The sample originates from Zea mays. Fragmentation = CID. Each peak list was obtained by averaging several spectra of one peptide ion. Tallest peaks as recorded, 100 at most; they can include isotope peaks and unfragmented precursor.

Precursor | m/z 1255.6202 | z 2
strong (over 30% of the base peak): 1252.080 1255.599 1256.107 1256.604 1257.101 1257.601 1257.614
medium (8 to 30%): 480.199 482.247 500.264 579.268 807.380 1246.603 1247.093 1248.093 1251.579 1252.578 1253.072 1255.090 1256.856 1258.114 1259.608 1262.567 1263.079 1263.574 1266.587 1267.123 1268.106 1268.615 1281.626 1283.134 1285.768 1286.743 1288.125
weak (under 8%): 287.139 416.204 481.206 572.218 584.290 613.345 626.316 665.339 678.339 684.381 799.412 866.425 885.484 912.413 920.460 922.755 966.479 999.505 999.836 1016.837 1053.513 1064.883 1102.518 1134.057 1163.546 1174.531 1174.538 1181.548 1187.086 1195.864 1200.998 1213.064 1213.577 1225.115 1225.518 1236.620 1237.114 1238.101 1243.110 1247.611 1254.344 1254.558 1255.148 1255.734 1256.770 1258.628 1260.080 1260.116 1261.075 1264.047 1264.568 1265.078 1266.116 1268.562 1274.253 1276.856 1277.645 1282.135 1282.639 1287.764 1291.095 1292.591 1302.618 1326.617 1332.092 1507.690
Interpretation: EGVITIADGNTLYNELEVVEGM(+15.99)K
Match probability: 99%
Chemical formula: C108H176N26O40S
Theoretical neutral mass: 2509.2258 Da
Backbone bonds with an ion: 11 of 22
Labelled peaks:
480.199: y4
579.268: y5
678.339: y6
807.380: y7
920.460: y8
1163.546: y10
1326.617: y11
500.264: b5
613.345: b6
684.381: b7
799.412: b8
416.204: y4-CH4SO
482.247: b5-H2O
1053.513: b11-H2O
1246.603: precursor-H2O^2
1255.599: precursor^2
481.206: y4 iso1
1247.093: precursor-H2O^2 iso1
1247.611: precursor-H2O^2 iso2
1248.093: precursor-H2O^2 iso3
1256.107: precursor^2 iso1
1256.604: precursor^2 iso2
1257.101: precursor^2 iso3